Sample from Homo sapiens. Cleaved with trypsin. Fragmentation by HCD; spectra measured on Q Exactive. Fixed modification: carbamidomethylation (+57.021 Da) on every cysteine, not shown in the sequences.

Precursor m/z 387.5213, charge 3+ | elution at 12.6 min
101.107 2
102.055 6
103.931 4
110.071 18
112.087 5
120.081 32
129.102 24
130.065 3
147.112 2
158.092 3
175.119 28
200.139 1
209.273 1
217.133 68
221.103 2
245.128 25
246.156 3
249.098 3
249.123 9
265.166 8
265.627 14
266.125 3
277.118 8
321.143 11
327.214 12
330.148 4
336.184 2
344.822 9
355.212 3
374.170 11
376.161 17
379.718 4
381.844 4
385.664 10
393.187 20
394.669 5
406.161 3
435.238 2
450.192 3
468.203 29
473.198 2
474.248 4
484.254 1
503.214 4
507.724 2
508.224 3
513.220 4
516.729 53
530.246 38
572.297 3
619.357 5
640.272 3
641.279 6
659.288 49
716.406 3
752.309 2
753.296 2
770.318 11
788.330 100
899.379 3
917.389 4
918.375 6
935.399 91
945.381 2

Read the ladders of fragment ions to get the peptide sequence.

A precursor at m/z 387.5213 with charge 3+ means a neutral mass of 1159.542 Da.

y series, C-terminal residue first, counted from water plus a proton (19.018):
y1 175.119: +156.101 = R
y? 393.187: +218.068 = a gap that could be A + M(+15.99), or M + S
y? 530.246: +137.059 = H
y? 659.288: +129.042 = E
y? 788.330: +129.042 = E
y? 935.399: +147.069 = F
Going from the last y ion to the whole peptide (MH+): 225.15 = a gap that could be K + P

These singly charged ions give only part of the sequence: [225.15 Da]FEEH[218.068 Da]R.

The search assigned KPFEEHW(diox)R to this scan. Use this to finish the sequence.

KP accounts for the 225.15 gap (calc. 225.148).
W(diox) accounts for the 218.068 gap (calc. 218.069).
Total: 1159.541 Da calculated, 1159.542 Da from the precursor.

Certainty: good, 90%
Fragment annotation:
101.107 → a1
102.055 → immonium E
110.071 → immonium H
112.087 → immonium R-NH3
120.081 → immonium F
158.092 → y1-NH3
175.119 → y1
217.133 → int PF-CO
245.128 → int PF
249.123 → int FE-CO
265.627 → y3²⁺
277.118 → int FE
321.143 → y4-H2O²⁺
330.148 → y4²⁺
344.822 → y7³⁺
355.212 → b3-H2O
374.170 → int PFE
376.161 → y2-NH3
381.844 → precursor-NH3³⁺
385.664 → y5-H2O²⁺
393.187 → y2
394.669 → y5²⁺
406.161 → int FEE
468.203 → y6²⁺
484.254 → b4-H2O
503.214 → int PFEE
507.724 → y7-H2O²⁺
508.224 → y7-H2O²⁺ iso1
513.220 → y3-NH3
516.729 → y7²⁺
530.246 → y3
640.272 → int PFEEH
641.279 → y4-H2O
659.288 → y4
770.318 → y5-H2O
788.330 → y5
917.389 → y6-H2O
918.375 → y6-NH3
935.399 → y6